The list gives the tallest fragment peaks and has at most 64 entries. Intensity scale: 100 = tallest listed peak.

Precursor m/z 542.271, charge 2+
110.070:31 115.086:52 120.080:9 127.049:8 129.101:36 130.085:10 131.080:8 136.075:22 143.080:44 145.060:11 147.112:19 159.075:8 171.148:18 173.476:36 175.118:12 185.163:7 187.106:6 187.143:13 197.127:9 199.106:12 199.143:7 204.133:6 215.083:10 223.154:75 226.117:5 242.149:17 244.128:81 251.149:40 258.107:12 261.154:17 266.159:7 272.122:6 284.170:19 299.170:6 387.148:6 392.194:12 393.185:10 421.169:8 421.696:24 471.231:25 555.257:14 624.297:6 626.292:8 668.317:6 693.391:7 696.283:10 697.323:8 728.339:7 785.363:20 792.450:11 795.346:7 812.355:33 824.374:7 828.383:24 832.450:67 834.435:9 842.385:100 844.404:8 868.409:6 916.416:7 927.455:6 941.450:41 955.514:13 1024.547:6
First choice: (+43.01)-VVGGGNSWHK
Posterior probability: 85%
Formula: C47H70N16O14; Calculated mass: 1082.5257 Da; Intensity explained: 40%; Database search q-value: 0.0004; Source protein: Cysteine and glycine-rich protein 1 (H4Q32_012539, A0ABQ8MM44); Species: Labeo rohita; Observed mass: 1082.527 Da; Order not fixed by the main ion series: G5-W8
Fragment annotation:
- y_8, 842.39
- a_1, 115.09
- b_1, 143.08
- y_9, 941.45
- y_1-18, 129.10
- imm. H, 110.07
- y_9^2+, 471.23
- y_8^2+, 421.70
- y_7, 785.36
- y_1, 147.11
- y_2, 284.17
- b_2, 242.15
- y_1-17, 130.09
- y_7^2+, 393.19
- y_6, 728.34
- y_2-18, 266.16
- y_8-18, 824.37
- b_3, 299.17

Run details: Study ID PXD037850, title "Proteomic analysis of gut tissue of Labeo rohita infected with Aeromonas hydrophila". This one is from Labeo rohita. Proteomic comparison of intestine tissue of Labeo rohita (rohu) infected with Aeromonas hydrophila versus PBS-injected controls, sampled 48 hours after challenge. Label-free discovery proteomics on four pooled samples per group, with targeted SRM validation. Sample details: material: intestine tissue; treatment: vehicle (PBS injection); time: 48 hours post infection. Proteins were digested with trypsin. Note that the data were acquired on Orbitrap Fusion with HCD fragmentation.